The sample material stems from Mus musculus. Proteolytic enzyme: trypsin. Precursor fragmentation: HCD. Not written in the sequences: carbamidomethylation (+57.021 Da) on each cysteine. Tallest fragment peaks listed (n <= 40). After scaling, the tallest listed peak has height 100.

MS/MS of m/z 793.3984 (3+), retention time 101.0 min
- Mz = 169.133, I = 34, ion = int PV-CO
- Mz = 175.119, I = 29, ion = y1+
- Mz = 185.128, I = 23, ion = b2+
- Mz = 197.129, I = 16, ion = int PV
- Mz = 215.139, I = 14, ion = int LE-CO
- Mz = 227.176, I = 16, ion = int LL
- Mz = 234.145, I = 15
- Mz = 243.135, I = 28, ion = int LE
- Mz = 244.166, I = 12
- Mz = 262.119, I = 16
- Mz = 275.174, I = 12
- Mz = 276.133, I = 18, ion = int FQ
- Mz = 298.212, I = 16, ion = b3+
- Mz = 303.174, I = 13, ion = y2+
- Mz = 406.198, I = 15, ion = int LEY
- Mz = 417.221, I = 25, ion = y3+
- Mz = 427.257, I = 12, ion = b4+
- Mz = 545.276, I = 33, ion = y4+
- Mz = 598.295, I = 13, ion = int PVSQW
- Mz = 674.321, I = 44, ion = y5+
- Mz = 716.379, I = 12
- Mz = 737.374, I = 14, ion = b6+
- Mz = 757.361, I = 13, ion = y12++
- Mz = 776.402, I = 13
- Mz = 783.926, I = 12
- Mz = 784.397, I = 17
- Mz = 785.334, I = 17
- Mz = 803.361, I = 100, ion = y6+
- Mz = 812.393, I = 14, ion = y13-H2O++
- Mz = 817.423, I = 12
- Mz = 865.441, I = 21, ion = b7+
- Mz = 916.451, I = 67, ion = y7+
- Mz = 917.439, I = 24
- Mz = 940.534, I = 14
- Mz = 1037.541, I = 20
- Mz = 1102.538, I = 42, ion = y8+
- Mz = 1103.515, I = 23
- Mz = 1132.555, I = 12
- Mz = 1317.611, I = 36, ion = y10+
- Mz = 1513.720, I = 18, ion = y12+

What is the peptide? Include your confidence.
ALLEYFQPVSQWLEEQNQR
Assignment confidence: very strong, 99%
Other candidates: nothing close